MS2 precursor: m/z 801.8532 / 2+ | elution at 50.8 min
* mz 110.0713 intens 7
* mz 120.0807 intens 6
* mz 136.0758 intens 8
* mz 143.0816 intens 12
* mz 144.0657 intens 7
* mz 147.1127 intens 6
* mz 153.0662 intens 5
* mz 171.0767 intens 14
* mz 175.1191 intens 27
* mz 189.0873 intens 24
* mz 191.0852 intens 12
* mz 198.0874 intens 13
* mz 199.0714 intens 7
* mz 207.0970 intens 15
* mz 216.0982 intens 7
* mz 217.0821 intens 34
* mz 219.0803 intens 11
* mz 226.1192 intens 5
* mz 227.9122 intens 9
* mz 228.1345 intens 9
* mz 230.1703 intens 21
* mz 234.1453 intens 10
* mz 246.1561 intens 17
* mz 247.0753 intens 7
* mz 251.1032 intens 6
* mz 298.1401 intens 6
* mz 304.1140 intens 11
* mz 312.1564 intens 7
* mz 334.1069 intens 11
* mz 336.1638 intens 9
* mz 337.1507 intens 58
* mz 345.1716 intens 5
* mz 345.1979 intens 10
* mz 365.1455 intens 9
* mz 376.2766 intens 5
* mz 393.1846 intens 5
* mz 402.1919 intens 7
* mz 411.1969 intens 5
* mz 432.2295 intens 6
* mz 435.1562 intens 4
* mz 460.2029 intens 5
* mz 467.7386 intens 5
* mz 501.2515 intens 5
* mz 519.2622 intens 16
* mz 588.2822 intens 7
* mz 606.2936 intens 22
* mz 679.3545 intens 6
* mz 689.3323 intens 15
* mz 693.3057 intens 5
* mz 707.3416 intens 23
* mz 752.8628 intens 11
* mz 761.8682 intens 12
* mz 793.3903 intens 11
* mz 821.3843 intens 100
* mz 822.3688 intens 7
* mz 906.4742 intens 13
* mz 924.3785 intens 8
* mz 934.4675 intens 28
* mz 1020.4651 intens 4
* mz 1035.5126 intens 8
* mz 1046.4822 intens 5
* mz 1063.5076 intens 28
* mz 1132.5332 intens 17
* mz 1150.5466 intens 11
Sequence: (tmt)-DSSSTNLESMDTS (almost certain, 99%)
Mods: a TMT 6/10/11-plex tag on the N-terminus | Elemental formula: C59[13C]4H104N15[15N]O30S | Matched intensity: 62% | Bonds covered: 10 of 12 | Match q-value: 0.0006 | Taxon: Homo sapiens | Observed mass: 1601.692 Da | Order not fixed by the main ion series: M10-D11, T12-S13
Peak identities:
b6+	821.3843
ES internal	217.0821
b7+	934.4675
b8+	1063.5076
y2-H2O+	189.0873
b5+	707.3416
b4+	606.2936
tag ion	230.1703
b9-H2O+	1132.5332
b3+	519.2622
b5-H2O+	689.3323
y2+	207.0970
TN-H2O internal	198.0874
a7+	906.4742
SM-CO internal	191.0852
y3-H2O+	304.1140
a6+	793.3903
SMD internal	334.1069
b9+	1150.5466
SM internal	219.0803
b1+	345.1979
NL internal	228.1345
a8+	1035.5126
ES-H2O internal	199.0714
TN internal	216.0982
MD internal	247.0753
b4-H2O+	588.2822
b2+	432.2295
b8-NH3+	1046.4822
b3-H2O+	501.2515
y4-H2O+	435.1562

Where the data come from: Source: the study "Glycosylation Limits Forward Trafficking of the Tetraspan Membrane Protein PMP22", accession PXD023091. In terms of species, the sample is from Homo sapiens. The sample: strain: HEK293; material: cell lysate; treatment: anti-myc co-immunoprecipitation (PMP22 bait); extract: anti-myc immunoprecipitate; method: TMT 6-plex, MudPIT LC-MS/MS. The proteins underwent trypsin digestion. Which fragmentation method? HCD.